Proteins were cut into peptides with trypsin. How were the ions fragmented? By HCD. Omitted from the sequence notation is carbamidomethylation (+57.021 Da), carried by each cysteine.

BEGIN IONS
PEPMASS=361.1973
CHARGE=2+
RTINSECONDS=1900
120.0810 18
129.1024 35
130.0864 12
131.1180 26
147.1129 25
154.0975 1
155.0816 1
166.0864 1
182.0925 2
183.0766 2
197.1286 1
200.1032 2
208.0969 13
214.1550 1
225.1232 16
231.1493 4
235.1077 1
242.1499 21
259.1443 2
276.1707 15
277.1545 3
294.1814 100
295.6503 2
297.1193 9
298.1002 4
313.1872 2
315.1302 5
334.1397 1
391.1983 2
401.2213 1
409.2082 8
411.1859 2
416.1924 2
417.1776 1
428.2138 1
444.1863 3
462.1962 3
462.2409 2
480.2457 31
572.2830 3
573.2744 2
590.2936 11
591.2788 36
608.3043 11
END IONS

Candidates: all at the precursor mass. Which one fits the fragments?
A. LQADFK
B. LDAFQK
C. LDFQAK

LQADFK, labeled A. Ion matches (b and y): 8 for A, 2 for B and 2 for C.

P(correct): 0.99
What each peak is: y2 (294.18) | y5-NH3 (591.28) | y1-H2O (129.10) | y4 (480.25) | y1 (147.11) | b2 (242.15) | F immonium (120.08) | b2-NH3 (225.12) | y2-H2O (276.17) | y1-NH3 (130.09) | y5-H2O (590.29) | y5 (608.30) | y3 (409.21) | QAD internal (315.13) | y2-NH3 (277.15) | QADF internal (462.20) | b4-NH3 (411.19) | b3 (313.19) | QA internal (200.10) | y3-H2O (391.20) | y5-H2O++ (295.65) | b4 (428.21) | a2 (214.16) | ADF internal (334.14)